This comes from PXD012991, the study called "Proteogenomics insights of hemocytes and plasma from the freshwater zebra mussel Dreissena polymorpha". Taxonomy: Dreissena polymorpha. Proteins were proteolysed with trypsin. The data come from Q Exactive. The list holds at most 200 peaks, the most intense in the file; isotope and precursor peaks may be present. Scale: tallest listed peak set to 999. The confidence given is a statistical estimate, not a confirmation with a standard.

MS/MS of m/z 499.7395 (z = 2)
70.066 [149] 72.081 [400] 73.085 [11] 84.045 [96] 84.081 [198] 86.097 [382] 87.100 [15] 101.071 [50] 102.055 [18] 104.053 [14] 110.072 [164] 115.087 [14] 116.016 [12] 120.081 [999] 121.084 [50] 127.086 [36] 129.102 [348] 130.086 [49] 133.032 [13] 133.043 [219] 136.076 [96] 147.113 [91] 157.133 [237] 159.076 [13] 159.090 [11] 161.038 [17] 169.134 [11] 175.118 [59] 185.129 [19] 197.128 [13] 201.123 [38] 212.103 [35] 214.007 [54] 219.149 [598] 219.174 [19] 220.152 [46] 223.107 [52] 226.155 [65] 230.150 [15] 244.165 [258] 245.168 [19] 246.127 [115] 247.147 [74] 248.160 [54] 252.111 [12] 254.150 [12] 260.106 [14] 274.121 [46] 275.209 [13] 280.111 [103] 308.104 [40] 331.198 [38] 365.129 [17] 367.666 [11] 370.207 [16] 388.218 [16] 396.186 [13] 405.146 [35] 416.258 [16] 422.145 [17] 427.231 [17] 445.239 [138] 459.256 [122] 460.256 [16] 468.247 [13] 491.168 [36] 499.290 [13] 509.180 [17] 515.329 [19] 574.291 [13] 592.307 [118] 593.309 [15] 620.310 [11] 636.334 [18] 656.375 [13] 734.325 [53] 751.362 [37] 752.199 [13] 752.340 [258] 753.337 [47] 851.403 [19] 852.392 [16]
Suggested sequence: FVC(+57.02)FGGSPK
Estimated probability: 90%
Alternatives: none
Modified residues: carbamidomethylation on C3
Theoretical neutral mass: 997.4691 Da
Bond coverage: 8 of 8
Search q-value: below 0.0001
From protein: Nucleoside phosphorylase domain-containing protein (DPMN_077983, A0A9D3YPN7)
Residues: 67-75
Organism: Dreissena polymorpha
Precursor neutral mass: 997.464 Da
Peak labels: y1 147.113 | y2 244.165 | y3 331.198 | y4 388.218 | y5 445.239 | y6 592.307 | y7 752.340 | y8 851.403 | b2 247.147 | y1-18 129.102 | y1-17 130.086 | y2-18 226.155 | y4-18 370.207 | y5-18 427.231 | y6-18 574.291 | y7-18 734.325 | y7-18^2 367.666 | a2 219.149 | int(VC(+57.02)) 260.106 | int(C(+57.02)F-28) 280.111 | int(C(+57.02)F) 308.104 | int(C(+57.02)FG) 365.129 | P immonium 70.066 | V immonium 72.081 | K-17 immonium 84.081 | F immonium 120.081 | C(cam) immonium 133.043 | V immonium iso1 73.085 | F immonium iso1 121.084 | a2 iso1 220.152 | y2 iso1 245.168 | y6 iso1 593.309 | y7 iso1 753.337